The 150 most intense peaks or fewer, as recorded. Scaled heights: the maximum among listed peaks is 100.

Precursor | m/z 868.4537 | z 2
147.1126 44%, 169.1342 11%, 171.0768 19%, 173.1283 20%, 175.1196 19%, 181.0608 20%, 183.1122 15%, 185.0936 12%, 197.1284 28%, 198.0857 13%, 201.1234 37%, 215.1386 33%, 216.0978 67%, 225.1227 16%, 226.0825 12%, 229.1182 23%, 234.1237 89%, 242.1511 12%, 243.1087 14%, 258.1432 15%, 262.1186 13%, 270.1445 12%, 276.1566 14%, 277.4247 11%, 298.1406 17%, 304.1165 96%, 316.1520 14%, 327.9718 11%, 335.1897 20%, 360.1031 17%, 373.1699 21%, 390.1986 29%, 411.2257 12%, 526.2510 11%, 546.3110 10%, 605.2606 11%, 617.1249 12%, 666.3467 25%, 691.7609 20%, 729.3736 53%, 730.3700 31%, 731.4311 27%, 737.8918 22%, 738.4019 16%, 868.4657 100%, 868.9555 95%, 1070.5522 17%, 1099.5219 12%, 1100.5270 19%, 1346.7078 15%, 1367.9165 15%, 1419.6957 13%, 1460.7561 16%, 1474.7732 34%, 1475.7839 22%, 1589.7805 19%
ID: NFPDLDRIVYINEK, 90%
Modified residues: none; Molecular formula: C79H122N20O24; Monoisotopic mass: 1734.8941 Da; Intensity explained: 31%; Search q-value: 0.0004; From protein: Carboxypeptidase E (CPE, P04836); Species: Bos taurus; Precursor neutral mass: 1734.893 Da; Residues the ladder does not order: N1-F2, P3-V9, Y10-I11
Identified fragments: 147.1126 (y1) | 234.1237 (a2) | 258.1432 (y2-18) | 262.1186 (b2) | 276.1566 (y2) | 373.1699 (y3-17) | 390.1986 (y3) | 666.3467 (y5) | 729.3736 (y12-17^2+) | 737.8918 (y12^2+) | 1070.5522 (b9) | 1346.7078 (b11) | 1460.7561 (b12) | 1474.7732 (y12) | 1475.7839 (y12 M+1) | 1589.7805 (b13)

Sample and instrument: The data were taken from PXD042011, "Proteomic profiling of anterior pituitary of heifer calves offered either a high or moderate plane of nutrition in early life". Derived from Bos taurus. Experimental condition: material: anterior pituitary; time: 21 weeks of age. Cleaved with trypsin. Acquisition details: instrument Q Exactive HF, fragmentation HCD.